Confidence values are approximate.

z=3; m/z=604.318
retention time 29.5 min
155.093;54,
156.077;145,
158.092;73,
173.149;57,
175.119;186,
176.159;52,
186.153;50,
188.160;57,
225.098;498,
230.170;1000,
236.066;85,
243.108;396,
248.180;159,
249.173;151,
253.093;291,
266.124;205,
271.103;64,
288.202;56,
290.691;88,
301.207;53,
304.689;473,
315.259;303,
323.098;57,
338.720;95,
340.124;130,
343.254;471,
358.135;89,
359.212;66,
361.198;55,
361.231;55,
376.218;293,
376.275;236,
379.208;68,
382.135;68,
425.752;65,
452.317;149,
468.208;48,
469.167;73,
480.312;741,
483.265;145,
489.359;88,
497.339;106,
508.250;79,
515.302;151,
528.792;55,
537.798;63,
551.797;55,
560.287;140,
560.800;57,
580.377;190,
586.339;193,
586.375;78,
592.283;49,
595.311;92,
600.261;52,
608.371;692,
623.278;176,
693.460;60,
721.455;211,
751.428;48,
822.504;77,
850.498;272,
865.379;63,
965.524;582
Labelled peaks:
  158.09 y(1)-NH3
  175.12 y(1)
  225.10 internal HS
  230.17 cleaved tag
  253.09 internal DH
  266.12 internal HQ
  304.69 b(3)^2+
  315.26 a(1)
  340.12 internal DHS
  343.25 b(1)
  361.23 b(4)^2+
  379.21 internal HQL
  382.14 internal EDH
  425.75 b(5)^2+
  452.32 a(2)
  469.17 internal EDHS
  480.31 b(2)
  483.27 b(6)^2+
  508.25 internal HQLE
  551.80 b(7)^2+
  580.38 a(3)
  595.31 b(8)^2+
  608.37 b(3)
  693.46 a(4)
  721.46 b(4)
  822.50 a(5)
  850.50 b(5)
  965.52 b(6)
Rank 1: [TMT6plex]-IHQLEDHSRYQR (90%)
Modified residues: a TMT 6/10/11-plex tag on the N-terminus; Chemical formula: C75[13C]4H124N25[15N]O23; Theoretical neutral mass: 1809.9437 Da; Explained intensity: 66%; Backbone bonds with an ion: 9 of 11; Protein: Titin (sls, Q9I7U4); Residues: 1801-1812; Organism: Drosophila melanogaster; Measured neutral mass: 1809.932 Da

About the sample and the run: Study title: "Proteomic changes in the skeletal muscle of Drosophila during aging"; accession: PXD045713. Organism(s): Drosophila melanogaster. Conditions of this sample: run type: fraction series; strain: w1118; material: thorax (skeletal muscle), male; mixed conditions: age 1 week and 8 weeks; fraction: 10. Enzyme used for proteolysis: trypsin. How were the spectra acquired? On Orbitrap Fusion, using HCD.